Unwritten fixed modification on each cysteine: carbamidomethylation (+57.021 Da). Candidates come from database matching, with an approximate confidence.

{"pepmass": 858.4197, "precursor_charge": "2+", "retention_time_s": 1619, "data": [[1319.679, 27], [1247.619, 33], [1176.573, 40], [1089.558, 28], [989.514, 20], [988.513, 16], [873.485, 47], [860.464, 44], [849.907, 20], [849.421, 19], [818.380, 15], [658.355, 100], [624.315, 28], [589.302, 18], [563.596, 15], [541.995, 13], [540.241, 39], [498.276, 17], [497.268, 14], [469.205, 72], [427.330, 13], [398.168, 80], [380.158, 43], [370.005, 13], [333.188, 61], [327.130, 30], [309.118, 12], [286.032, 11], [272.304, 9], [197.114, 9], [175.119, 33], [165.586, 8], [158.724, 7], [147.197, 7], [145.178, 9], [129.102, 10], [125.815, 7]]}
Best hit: (pyro)-QQSAAASTDSKPIDASR
Posterior probability: 99%
Chemical formula: C69H114N22O29; Theoretical neutral mass: 1714.8122 Da; Mass error: +7.4 ppm; Intensity explained: 71%; Backbone bonds with an ion: 10 of 16
Peak annotations: 175.119 (y1), 309.118 (b3-H2O), 327.130 (b3), 333.188 (y3), 380.158 (b4-H2O), 398.168 (b4), 469.205 (b5), 540.241 (b6), 624.315 (y12++), 658.355 (y6), 849.421 (prec-H2O++), 849.907 (prec-NH3++), 873.485 (y8), 988.513 (y9), 1089.558 (y10), 1176.573 (y11), 1247.619 (y12)

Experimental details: The sample is from Mus musculus. Experimental condition: material: brain tryptic digest; dose: 100 ng peptide injected. Proteins were cut into peptides with trypsin. Data were collected with HCD fragmentation on Q Exactive.